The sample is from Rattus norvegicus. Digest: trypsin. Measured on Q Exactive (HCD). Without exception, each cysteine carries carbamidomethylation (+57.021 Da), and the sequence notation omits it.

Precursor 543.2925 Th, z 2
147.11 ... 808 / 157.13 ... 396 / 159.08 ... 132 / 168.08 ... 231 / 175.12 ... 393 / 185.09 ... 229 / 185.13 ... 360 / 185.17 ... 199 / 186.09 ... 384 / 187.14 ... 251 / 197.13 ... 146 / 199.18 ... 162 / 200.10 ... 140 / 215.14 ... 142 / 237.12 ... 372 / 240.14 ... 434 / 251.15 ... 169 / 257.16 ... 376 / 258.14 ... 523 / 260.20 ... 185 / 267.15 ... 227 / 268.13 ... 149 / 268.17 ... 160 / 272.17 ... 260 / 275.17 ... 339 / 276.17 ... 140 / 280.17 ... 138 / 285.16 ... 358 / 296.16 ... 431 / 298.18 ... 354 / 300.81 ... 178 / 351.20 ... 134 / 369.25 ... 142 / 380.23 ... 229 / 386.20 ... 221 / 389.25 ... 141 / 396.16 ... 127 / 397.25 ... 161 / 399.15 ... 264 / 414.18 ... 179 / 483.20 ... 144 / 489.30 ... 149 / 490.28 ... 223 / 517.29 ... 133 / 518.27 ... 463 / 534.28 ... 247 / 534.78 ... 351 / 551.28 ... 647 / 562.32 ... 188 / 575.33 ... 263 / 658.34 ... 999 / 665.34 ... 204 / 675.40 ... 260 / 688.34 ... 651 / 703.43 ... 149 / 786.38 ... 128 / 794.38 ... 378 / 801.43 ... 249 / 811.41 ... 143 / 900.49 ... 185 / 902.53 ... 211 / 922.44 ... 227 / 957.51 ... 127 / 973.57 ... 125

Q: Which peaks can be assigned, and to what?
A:
* 147.11 = y1+ +K
* 275.17 = y2+ +Q
* 551.28 = y4+ +FE
* 688.34 = y5+ +H
* 801.43 = y6+ +I
* 900.49 = y7+ +V
* 957.51 = y8+ +G
* 186.09 = b2+ +QG
* 285.16 = b3+ +V
* 811.41 = b7+
* 258.14 = y2-NH3+
* 386.20 = y3-H2O+
* 168.08 = b2-H2O+
* 267.15 = b3-H2O+
* 268.13 = b3-NH3+
* 380.23 = b4-H2O+
* 517.29 = b5-H2O+
* 518.27 = b5-NH3+
* 665.34 = b6-NH3+
* 794.38 = b7-NH3+
* 922.44 = b8-NH3+
* 257.16 = a3+
* 534.78 = precursor-NH3++
* 251.15 = internal IH
* 396.16 = internal HFE-H2O
* 414.18 = internal HFE

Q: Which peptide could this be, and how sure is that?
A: QGVIHFEQK 0.99

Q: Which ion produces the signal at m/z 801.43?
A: The peak at m/z 801.43 is assigned to y6+, which represents the last 6 residues (IHFEQK), charge 1+.

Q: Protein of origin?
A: Superoxide dismutase [Cu-Zn] (Sod1, P07632), residues 16 to 24 (not unique: other genes encoding it, 1).

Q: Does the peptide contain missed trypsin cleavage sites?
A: Zero missed sites.